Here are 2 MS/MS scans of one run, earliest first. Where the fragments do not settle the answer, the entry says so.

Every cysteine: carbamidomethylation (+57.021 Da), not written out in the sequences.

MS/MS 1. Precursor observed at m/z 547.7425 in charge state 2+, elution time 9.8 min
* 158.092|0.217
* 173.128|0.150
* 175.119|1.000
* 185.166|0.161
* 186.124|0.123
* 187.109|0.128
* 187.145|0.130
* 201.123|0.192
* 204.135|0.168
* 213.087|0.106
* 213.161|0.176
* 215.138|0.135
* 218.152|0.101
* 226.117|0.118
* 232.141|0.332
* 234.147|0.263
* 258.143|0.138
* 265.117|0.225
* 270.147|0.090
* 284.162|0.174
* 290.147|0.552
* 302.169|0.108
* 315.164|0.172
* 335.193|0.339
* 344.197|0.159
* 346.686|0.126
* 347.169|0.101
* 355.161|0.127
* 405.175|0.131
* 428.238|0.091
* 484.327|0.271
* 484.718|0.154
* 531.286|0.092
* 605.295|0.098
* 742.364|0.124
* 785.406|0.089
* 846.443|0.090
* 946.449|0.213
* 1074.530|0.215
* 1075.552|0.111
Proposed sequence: no reliable match

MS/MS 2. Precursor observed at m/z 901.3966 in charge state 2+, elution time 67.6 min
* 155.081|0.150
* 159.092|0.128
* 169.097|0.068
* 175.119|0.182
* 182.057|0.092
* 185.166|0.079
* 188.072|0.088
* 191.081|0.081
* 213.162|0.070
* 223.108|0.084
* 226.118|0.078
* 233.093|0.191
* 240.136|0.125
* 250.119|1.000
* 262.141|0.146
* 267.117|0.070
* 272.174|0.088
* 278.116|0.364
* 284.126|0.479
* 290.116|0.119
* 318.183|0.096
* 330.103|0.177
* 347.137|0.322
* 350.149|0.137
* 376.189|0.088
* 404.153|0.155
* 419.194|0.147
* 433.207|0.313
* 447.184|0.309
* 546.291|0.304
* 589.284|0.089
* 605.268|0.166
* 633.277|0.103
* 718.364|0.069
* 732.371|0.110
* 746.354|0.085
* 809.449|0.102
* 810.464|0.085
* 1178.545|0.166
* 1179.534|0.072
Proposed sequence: no peptide assigned

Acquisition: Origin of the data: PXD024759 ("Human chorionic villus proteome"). This one is from Homo sapiens. Conditions of this sample: material: chorionic villus. enzyme=trypsin. Source instrument: Q Exactive.